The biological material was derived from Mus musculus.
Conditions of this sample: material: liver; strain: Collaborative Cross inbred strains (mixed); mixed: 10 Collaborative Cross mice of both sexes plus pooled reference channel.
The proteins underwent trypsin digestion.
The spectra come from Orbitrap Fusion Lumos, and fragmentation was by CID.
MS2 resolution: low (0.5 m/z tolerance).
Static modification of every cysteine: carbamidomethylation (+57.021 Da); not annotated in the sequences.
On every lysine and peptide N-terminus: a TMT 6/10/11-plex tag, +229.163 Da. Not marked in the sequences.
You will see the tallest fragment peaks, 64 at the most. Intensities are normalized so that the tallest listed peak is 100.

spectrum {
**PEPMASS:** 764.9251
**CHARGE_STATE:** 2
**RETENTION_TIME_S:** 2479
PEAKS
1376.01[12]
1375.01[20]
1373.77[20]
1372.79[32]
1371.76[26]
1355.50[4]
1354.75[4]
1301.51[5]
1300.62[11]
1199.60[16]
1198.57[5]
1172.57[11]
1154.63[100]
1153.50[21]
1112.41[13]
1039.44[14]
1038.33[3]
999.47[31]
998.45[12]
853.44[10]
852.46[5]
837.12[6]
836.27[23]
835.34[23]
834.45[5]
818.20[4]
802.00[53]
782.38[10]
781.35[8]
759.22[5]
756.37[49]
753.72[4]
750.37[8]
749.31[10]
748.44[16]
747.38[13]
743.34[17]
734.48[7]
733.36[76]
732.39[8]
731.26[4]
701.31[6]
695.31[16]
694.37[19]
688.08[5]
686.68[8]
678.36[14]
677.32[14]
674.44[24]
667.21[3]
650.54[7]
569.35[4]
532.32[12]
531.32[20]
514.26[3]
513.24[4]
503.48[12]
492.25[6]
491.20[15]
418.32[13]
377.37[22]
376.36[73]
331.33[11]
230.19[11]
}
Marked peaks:
b1	331.33
y1	376.36
y1 iso1	377.37
b2 or y5^2	418.32
y2	491.20
y2 iso1	492.25
b3-H2O	513.24
b3	531.32
y3	677.32
b4	694.37
y4-NH3	731.26
y4	748.44
p-H2O^2	756.37
b5	781.35
b6-H2O	834.45
y5	835.34
b6	852.46
y6	998.45
b8	1153.50
y8	1198.57
Top candidate: TSLYSAWDK (confident, 99%)
Elemental formula: C65[13C]8H111N13[15N]2O20 | Error: +1.1 ppm | Share of listed intensity explained: 33% | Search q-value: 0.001 | Order taken from the database: S2-L3